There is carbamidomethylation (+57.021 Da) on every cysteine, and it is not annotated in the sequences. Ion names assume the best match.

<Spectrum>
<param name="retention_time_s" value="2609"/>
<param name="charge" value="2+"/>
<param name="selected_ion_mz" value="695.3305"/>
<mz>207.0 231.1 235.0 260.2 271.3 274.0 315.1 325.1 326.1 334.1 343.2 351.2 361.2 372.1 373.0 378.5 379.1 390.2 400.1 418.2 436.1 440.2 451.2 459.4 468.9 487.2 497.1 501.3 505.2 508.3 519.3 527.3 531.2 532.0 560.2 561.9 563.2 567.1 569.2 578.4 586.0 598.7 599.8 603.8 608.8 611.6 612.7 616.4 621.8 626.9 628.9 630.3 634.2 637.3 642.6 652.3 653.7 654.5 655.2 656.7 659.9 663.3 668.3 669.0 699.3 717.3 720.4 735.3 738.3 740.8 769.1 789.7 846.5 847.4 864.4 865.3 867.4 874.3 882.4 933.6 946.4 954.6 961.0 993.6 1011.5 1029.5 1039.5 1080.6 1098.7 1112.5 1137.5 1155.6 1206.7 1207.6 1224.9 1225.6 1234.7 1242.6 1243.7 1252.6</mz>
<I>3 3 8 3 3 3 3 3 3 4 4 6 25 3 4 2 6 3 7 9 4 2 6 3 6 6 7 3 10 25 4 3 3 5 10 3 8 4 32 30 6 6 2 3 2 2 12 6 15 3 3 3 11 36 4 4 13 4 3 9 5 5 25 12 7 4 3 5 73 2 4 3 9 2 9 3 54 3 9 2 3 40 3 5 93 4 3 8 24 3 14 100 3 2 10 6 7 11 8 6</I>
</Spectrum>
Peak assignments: {"y2 +LK": 260.2, "y4 +FT": 508.3, "y5 +E": 637.3, "y6 +T": 738.3, "y7 +E": 867.4, "y8 +S": 954.6, "y9 +G": 1011.5, "y10 +S": 1098.7, "y11 +G": 1155.6, "y11 2+": 578.4, "y12 +S": 1242.6, "y12 2+": 621.8, "b2 +FS": 235.0, "b4 +GS": 379.1, "b5 +G": 436.1, "b7 +SE": 652.3, "b9 +TE": 882.4, "b10 +F": 1029.5, "y6-H2O": 720.4, "y9-H2O": 993.6, "y10-H2O": 1080.6, "y11-H2O": 1137.5, "y12-H2O 2+": 612.7, "b5-H2O": 418.2, "b6-H2O": 505.2, "b7-H2O": 634.2, "b8-H2O": 735.3, "b9-H2O": 864.4, "b11-H2O": 1112.5, "a4": 351.2, "b4-H2O or y3": 361.2, "b9-H2O M+1": 865.3}
Candidate: FSGSGSETEFTLK
Est. probability: 99%
Modified residues: none; Intensity explained: 65%; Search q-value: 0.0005; Neutral mass: 1388.646 Da; Residues whose order the peaks leave open: L12-K13

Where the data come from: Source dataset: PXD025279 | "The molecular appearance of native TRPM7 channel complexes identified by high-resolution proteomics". Enzyme: trypsin. The data come from LTQ Orbitrap Elite. MS2 resolution: low (0.5 m/z tolerance).